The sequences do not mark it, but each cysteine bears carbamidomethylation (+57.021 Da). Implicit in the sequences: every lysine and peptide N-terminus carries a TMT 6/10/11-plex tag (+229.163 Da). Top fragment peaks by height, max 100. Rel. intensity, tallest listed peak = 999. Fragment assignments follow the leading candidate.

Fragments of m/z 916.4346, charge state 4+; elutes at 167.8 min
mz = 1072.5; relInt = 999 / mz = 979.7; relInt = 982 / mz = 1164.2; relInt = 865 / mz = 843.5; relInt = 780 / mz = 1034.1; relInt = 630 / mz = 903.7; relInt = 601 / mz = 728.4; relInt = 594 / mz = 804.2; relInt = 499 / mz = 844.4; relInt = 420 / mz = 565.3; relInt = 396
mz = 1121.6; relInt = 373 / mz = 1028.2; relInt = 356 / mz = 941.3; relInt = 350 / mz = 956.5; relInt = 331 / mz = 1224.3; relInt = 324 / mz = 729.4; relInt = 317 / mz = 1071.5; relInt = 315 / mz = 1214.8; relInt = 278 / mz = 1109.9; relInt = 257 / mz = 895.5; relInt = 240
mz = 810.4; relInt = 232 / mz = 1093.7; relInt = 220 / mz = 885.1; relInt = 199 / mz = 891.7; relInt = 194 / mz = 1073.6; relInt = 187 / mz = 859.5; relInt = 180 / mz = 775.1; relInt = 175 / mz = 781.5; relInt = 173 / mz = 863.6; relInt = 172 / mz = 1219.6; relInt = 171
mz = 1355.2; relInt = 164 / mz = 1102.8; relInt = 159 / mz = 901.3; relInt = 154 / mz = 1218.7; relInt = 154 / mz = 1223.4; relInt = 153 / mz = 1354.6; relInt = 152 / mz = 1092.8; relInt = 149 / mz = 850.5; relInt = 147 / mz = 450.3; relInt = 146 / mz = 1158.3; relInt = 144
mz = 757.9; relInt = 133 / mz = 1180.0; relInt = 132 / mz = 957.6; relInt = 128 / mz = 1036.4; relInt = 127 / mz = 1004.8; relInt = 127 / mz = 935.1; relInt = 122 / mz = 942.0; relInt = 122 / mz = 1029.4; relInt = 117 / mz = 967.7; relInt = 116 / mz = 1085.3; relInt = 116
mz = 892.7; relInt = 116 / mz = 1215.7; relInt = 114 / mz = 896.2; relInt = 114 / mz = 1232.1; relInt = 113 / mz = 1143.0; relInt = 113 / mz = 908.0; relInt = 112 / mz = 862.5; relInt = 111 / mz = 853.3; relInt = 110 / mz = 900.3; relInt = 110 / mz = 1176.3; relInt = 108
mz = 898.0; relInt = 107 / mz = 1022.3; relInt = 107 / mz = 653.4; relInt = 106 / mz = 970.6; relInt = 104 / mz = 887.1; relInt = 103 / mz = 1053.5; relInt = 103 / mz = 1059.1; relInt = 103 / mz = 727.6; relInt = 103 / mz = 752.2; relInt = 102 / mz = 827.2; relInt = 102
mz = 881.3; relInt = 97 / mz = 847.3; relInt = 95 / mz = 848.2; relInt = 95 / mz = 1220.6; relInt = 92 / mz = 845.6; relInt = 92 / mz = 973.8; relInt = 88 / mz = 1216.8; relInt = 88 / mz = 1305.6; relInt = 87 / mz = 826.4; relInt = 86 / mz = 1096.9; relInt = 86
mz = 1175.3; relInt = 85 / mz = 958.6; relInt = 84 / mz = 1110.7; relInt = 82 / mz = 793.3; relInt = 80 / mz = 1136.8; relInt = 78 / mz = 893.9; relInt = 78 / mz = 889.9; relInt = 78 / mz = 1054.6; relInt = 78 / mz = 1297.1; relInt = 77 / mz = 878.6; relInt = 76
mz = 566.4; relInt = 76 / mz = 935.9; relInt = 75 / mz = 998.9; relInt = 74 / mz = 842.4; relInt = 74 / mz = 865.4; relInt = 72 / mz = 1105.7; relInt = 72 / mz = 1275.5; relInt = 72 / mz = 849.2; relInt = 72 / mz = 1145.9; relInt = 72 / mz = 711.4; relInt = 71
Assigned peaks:
450.3  y3
565.3  y4
728.4  y5
843.5  y6
956.5  y7
1071.5  y8
1218.7  y9
1305.6  y10
979.7  b17^2+
1223.4  b22^2+
711.4  y5-NH3
826.4  y6-NH3
1053.5  y8-H2O
878.6  b15-H2O^2+
1092.8  b19^2+ or y29^3+
566.4  y4 isotope
729.4  y5 isotope
844.4  y6 isotope
957.6  y7 isotope
1054.6  y8-H2O isotope
Rank 1: SAAEMYGSVTEHPSPSPLLSSSFDLDYDFQR - 90%
Formula: C159[13C]4H241N38[15N]O55S
Monoisotopic mass: 3661.7085 Da
Precursor mass error: +0.2 ppm
Explained intensity: 28%
Cleavages seen: 9 of 30
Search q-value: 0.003
Source protein: Heterogeneous nuclear ribonucleoproteins C1/C2 (HNRNPC, P07910)
Species: Homo sapiens
Order taken from the database: S1-P17, L18-S21, F29-R31

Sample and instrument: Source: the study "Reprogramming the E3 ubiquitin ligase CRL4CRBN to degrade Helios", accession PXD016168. The sample was sourced from Homo sapiens. The sample: run type: fraction series; strain: Jurkat; material: cells; health: T-cell acute lymphoblastic leukemia cell line; time: 4 hours; tmt channels: vehicle (DMSO) x3, ALV1 1 µM, ALV2 1 µM; fraction: 18. Enzyme: trypsin. Recorded with CID fragmentation (instrument: Orbitrap Fusion Lumos). Fragment masses are of low resolution, good to about 0.5 m/z.